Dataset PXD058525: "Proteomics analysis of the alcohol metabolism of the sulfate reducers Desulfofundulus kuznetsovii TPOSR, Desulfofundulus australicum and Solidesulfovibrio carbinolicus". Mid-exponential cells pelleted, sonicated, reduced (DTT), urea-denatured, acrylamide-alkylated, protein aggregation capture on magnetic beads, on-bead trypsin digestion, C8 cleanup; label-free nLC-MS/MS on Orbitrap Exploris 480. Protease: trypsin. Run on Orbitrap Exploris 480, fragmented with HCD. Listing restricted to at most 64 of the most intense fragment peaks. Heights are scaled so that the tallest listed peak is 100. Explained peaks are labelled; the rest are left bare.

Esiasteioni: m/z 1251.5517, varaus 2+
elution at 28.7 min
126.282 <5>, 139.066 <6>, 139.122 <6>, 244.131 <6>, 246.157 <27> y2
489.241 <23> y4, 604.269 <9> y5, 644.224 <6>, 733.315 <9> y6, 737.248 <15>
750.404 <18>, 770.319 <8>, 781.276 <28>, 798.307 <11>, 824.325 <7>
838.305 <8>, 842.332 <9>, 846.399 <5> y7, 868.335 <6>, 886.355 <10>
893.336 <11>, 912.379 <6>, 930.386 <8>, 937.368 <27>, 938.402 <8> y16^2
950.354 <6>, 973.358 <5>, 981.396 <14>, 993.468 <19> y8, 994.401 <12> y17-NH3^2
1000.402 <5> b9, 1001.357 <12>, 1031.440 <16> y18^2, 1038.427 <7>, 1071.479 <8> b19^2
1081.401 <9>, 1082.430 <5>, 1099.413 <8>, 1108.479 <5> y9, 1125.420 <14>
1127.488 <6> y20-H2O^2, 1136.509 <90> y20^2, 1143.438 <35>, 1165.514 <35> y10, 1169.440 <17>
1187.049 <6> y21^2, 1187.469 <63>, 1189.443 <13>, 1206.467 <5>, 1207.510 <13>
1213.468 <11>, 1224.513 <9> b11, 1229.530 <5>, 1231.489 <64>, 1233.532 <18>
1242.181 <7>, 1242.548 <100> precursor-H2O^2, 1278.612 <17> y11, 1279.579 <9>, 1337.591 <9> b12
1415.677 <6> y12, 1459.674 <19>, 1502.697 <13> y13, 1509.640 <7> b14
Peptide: ETPIGEEEDSHLGDFIEDQDAR
Confidence: very strong, 99%
Modified residues: none
Theoretical neutral mass: 2501.0830 Da
Intensity explained: 44%
Bonds covered: 16 of 21
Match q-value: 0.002
Precursor neutral mass: 2501.089 Da
Cleavage: one end was not made by the enzyme
Stretches of unproven order: P3-I4, G5-E6, E7-D9, A21-R22